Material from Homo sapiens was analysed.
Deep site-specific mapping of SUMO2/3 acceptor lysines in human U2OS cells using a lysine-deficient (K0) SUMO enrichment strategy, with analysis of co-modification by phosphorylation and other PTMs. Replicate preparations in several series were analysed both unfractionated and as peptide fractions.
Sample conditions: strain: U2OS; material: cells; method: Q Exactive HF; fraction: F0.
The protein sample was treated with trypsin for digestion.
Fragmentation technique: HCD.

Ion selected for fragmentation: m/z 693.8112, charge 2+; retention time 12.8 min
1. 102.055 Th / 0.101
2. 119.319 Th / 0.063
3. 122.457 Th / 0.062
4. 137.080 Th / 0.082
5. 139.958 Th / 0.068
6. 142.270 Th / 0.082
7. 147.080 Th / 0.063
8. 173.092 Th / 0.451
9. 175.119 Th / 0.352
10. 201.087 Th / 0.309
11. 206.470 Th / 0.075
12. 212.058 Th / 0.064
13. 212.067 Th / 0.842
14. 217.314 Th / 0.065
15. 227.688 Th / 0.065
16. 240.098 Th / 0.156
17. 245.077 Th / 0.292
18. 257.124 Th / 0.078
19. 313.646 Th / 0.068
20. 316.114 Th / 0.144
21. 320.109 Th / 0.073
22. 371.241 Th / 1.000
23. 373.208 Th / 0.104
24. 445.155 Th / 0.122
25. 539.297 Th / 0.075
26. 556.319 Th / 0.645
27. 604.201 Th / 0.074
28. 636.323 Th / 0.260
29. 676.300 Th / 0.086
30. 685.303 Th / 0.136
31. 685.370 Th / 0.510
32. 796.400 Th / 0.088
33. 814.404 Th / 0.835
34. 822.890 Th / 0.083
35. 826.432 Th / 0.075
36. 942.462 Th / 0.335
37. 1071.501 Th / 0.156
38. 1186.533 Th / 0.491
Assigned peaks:
175.119  y1
371.241  y3
556.319  y5
685.370  y6
814.404  y7
942.462  y8
1071.501  y9
1186.533  y10
201.087  b2
316.114  b3
445.155  b4
539.297  y5-NH3
796.400  y7-H2O
173.092  a2
685.303  parent-NH3++
245.077  internal-ED
102.055  imm. E
Matches: {"AEDEQEEGQPVR": "99%"}
Mods: none | Calculated monoisotopic mass: 1385.6059 Da | Mass error: +1.4 ppm | Intensity explained: 70% | From protein: Interleukin-1 receptor-associated kinase-like 2 (IRAK2, O43187) | Protein positions: 123-134 | Measured neutral mass: 1385.608 Da | Order not shown by the fragments: A1-E2, G8-Q9, P10-V11